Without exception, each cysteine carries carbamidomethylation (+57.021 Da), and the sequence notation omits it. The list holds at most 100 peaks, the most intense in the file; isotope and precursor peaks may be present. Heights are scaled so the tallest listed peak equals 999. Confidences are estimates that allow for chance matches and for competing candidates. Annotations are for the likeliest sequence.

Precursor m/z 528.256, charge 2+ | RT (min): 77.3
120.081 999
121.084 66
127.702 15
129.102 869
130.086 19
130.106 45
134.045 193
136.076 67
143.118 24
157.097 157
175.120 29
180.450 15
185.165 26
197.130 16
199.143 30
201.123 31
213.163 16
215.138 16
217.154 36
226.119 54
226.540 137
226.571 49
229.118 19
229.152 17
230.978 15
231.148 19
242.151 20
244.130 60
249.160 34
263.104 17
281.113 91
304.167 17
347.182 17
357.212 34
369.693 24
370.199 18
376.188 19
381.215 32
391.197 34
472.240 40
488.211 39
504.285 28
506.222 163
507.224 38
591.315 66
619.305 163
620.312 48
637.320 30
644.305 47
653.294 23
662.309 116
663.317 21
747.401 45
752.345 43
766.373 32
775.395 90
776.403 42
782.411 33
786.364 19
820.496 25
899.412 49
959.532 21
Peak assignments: Imm-F = 120.08, a_2 = 129.10, y_1 = 134.05, int FDKD = 506.22, y_5-H2O = 619.31, b_2 = 157.10, b_6 = 662.31, y_2 = 281.11, b_7 = 775.40, Imm-F isotope = 121.08, int DK = 244.13, y_7 = 899.41, y_5-H2O isotope = 620.31, b_6-H2O = 644.31, a_2 isotope = 130.11, a_7 = 747.40, y_6 = 752.35, b_7 isotope = 776.40, int DKDI = 472.24, int FDKD isotope = 507.22, int FDK = 391.20, int KDI = 357.21, int DI-CO = 201.12, y_5 = 637.32, int KDIF = 504.29, b_6 isotope = 663.32, int DI = 229.12, y_3-H2O = 376.19, y_2-H2O = 263.10, b_3 = 304.17
Best candidate: GVFDKDIFD
Probability: 0.99
Mods: none
Molecular formula: C49H70N10O16
Calculated mass: 1054.4971 Da
Cleavages seen: 6 of 8
Species: Fervidobacterium changbaicum
Observed mass: 1054.497 Da

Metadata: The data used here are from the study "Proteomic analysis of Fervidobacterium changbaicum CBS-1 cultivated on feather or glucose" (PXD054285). Material from Fervidobacterium changbaicum was analysed. Conditions of this sample: strain: CBS-1; genome: CP026721. Enzyme used for proteolysis: trypsin. The mass spectrometer was Orbitrap Exploris 480.